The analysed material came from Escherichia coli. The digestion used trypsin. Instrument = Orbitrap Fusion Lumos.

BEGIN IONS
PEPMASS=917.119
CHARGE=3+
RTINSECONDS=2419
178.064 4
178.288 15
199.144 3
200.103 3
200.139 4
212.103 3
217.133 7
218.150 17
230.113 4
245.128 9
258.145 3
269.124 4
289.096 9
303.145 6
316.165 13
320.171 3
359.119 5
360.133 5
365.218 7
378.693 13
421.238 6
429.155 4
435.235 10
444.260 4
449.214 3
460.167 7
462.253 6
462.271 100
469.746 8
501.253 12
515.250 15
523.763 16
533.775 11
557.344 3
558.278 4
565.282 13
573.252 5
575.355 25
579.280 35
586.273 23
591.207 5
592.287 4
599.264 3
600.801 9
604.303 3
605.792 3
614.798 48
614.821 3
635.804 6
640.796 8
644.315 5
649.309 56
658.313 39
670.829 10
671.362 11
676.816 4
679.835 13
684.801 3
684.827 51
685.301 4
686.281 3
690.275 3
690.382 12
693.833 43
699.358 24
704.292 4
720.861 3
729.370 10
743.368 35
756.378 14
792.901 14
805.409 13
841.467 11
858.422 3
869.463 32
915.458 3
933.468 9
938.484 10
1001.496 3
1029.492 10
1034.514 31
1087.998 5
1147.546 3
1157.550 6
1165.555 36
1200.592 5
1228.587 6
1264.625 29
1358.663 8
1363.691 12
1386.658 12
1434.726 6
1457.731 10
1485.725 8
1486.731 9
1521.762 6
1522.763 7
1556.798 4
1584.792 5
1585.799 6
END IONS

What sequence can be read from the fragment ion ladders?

The precursor ion (m/z 917.119, charge 3+) has a neutral mass of 2748.335 Da.

For the y series, read from the C-terminus and start from water plus a proton (19.018):
y2 218.150: +199.132 = maybe A + K; order not shown
y3 365.218: +147.068 = F
y4 462.271: +97.053 = P
y5 575.355: +113.084 = L/I
y6 690.382: +115.027 = D
y7 805.409: +115.027 = D
y8 933.468: +128.059 = Q
y9 1034.514: +101.046 = T
y10 1165.555: +131.041 = M
y11 1264.625: +99.070 = V
y12 1363.691: +99.066 = V
y13 1434.726: +71.035 = A
y14 1521.762: +87.036 = S
Last y ion to whole peptide (MH+): 1227.58 = residues not identified by this step

b series, read from the N-terminus, starting from a proton (1.007):
b2 320.171: +319.164 = maybe R + Y; order not shown
b3 449.214: +129.043 = E
b4 586.273: +137.059 = H
b5 699.358: +113.085 = L/I
b6 756.378: +57.020 = G
b7 869.463: +113.085 = L/I
b8 1029.492: +160.029 = C(+57.02)
b9 1157.550: +128.058 = Q
b10 1228.587: +71.037 = A
b12 1386.658: +158.071 = maybe A + S, or G + T; order not shown
b13 1485.725: +99.067 = V
b14 1584.792: +99.067 = V

Reading, N- to C-terminus: {319.164}EHLGLC(cam)QASAVVMTQDDLPF{199.132} (unresolved stretches are given as masses). I and L are not distinguished.

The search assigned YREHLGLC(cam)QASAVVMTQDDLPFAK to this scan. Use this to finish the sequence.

Gap 319.164 -> YR (319.164)
Gap 199.132 -> AK (199.132)
Whole peptide: calculated 2748.336 Da, measured 2748.335.

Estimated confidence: firm
Fragment ions: 462.271 -> y4 | 649.309 -> b11-18^2+ | 684.827 -> b12-18^2+ | 614.798 -> b10^2+ | 693.833 -> b12^2+ | 658.313 -> b11^2+ | 1165.555 -> y10 | 579.280 -> b9^2+ | 743.368 -> b13^2+ | 869.463 -> b7 | 1034.514 -> y9 | 1264.625 -> y11 | 575.355 -> y5 | 699.358 -> b5 | 586.273 -> b4 | 218.150 -> y2 | 515.250 -> b8^2+ | 792.901 -> b14^2+ | 756.378 -> b6 | 805.409 -> y7 | 316.165 -> int PFA | 378.693 -> b6^2+ | 690.382 -> y6 | 1363.691 -> y12 | 1386.658 -> b12 | 841.467 -> a7 | 671.362 -> a5 | 1457.731 -> a13 | 1029.492 -> b8 | 435.235 -> b7^2+ | 289.096 -> int C(cam)Q | 933.468 -> y8 | 245.128 -> int PF | 1486.731 -> b13 13C | 1358.663 -> a12 | 1485.725 -> b13 | 217.133 -> int PF-28 | 1522.763 -> y14 13C | 460.167 -> int TQDD | 365.218 -> y3 | 1521.762 -> y14 | 1157.550 -> b9 | 1434.726 -> y13 | 303.145 -> b2-17 | 1585.799 -> b14 13C | 1228.587 -> b10 | 359.119 -> int QDD | 1200.592 -> a10 | 1584.792 -> b14 | 360.133 -> int C(cam)QA | 1087.998 -> b19^2+ | 230.113 -> int TQ | 1556.798 -> a14 | 558.278 -> a4 | 444.260 -> y4-18 | 200.139 -> y2-18 | 858.422 -> b15^2+ | 258.145 -> int SAV | 1147.546 -> y10-18 | 915.458 -> y8-18 | 200.103 -> int QA | 1001.496 -> a8 | 449.214 -> b3 | 212.103 -> int TQ-18 | 605.792 -> b10-18^2+ | 320.171 -> b2 | 199.144 -> int VV